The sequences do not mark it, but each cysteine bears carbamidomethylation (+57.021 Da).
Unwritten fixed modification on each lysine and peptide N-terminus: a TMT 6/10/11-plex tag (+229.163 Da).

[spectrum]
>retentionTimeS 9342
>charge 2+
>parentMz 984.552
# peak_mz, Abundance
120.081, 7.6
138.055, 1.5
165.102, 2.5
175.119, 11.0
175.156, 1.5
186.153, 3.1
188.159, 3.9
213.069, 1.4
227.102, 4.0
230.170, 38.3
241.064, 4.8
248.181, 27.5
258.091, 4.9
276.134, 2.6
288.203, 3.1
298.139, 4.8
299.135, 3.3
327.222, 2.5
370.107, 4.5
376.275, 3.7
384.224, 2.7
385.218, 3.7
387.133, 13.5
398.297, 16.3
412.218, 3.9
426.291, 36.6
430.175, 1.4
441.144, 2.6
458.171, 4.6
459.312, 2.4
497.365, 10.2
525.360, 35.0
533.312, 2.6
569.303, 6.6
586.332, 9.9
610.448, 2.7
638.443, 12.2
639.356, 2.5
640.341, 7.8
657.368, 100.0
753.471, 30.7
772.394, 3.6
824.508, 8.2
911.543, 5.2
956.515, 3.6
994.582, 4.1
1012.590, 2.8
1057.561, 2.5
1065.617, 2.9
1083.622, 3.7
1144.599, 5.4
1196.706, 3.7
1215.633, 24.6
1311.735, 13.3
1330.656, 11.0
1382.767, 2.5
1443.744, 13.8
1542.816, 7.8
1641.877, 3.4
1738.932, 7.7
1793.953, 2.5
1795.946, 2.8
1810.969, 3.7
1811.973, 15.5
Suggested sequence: PVVIDASTAIDAPSNLR
ID confidence: very strong, 99%
Mods: only the fixed ones
Molecular formula: C83[13C]4H147N22[15N]O28
Matched intensity: 77%
Bond coverage: 14 of 16
Protein match: Fibronectin (FN1, P02751)
Precursor neutral mass: 1967.089 Da
Residues the ladder does not order: P13-N15
Interpreted peaks:
y1	175.119
intact tag	230.170
y2	288.203
PSN internal	299.135
b1	327.222
y3-NH3	385.218
a2	398.297
PSNL internal	412.218
b2	426.291
a3	497.365
b3	525.360
y5-NH3	569.303
y5	586.332
a4	610.448
b4	638.443
y6-H2O	639.356
y6-NH3	640.341
y6	657.368
b5	753.471
y7	772.394
b6	824.508
b7	911.543
y9	956.515
b8-H2O	994.582
b8	1012.590
y10	1057.561
b9-H2O	1065.617
b9	1083.622
y11	1144.599
b10	1196.706
y12	1215.633
b11	1311.735
y13	1330.656
b12	1382.767
y14	1443.744
y15	1542.816
y16	1641.877

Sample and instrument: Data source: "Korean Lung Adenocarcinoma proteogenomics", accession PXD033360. Taxonomy: Homo sapiens. Sample details: material: lung tissue; clinical group: never-smoker lung adenocarcinoma without EGFR or ALK alteration; extract: tryptic peptides, high-pH reversed-phase fraction, global proteome; fraction: 18. Enzymatic digestion was performed using trypsin. Mass spectrometer Q Exactive, fragmentation HCD.